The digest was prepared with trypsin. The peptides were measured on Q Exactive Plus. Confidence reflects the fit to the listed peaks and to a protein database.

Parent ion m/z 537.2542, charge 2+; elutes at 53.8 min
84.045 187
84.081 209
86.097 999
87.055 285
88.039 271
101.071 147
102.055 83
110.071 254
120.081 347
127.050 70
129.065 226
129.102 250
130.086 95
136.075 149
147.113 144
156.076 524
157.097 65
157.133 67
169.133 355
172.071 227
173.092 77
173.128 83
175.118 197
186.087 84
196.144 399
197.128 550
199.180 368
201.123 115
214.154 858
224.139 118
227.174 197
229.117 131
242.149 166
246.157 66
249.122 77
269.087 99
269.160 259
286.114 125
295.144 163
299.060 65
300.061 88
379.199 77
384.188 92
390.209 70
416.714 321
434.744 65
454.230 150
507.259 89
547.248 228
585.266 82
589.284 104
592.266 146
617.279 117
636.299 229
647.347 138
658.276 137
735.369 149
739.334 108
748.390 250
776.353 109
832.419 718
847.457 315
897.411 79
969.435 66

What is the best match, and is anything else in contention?
  NGNLQYDLH (0.99)

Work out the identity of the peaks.
imm. Q-NH3 84.045, imm. L/I 86.097, a1 87.055, imm. D 88.039, imm. Q 101.071, imm. H 110.071, imm. Y 136.075, y1 156.076, b2 172.071, b3-NH3 269.087, y2 269.160, b3 286.114, y3 384.188, y4 547.248, y5-NH3 658.276

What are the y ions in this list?
y1, y2, y3 and y4.

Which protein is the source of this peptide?
Gelsolin (Gsn, P13020), residues 103 to 111; the same sequence is also encoded elsewhere (other genes: 1).

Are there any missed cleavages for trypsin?
Zero missed sites.